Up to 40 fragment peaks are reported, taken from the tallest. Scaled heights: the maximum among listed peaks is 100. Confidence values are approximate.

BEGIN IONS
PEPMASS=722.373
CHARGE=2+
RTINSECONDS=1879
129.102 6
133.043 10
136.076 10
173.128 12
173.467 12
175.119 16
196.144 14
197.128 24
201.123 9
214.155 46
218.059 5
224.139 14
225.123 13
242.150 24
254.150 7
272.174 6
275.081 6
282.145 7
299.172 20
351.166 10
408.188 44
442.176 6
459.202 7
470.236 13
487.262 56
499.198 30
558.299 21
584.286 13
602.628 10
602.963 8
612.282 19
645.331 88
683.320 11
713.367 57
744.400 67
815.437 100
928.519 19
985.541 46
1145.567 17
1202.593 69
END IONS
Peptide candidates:
- QLGC(+57.02)GLAVSAPGSAR, high
Mods: carbamidomethylation on C4
Observed mass: 1442.731 Da
Residues whose order the peaks leave open: Q1-L2, P11-A14
Interpreted peaks:
133.04: C(cam) immonium
175.12: y1
214.16: a2
218.06: internal GC(+57.02)
224.14: b2-H2O
225.12: b2-NH3
242.15: b2
275.08: internal GC(+57.02)G
282.15: b3-NH3
299.17: b3
442.18: b4-NH3
459.20: b4
470.24: y5-NH3
487.26: y5
499.20: b5-NH3
558.30: y6
612.28: b6-NH3
645.33: y7
683.32: b7-NH3
713.37: parent-H2O^2
744.40: y8
815.44: y9
928.52: y10
985.54: y11
1145.57: y12
1202.59: y13

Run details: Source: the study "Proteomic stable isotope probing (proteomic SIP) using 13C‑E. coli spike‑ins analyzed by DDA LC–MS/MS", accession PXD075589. Experimental condition: organism: mouse gut microbiome with Escherichia coli spike-in; material: feces peptides spiked with E. coli peptides; treatment: 13C-labeled E. coli peptide spike-in; dose: 2 atom% 13C. The proteins underwent trypsin digestion. Fragment spectra were generated by HCD and measured on Orbitrap Fusion.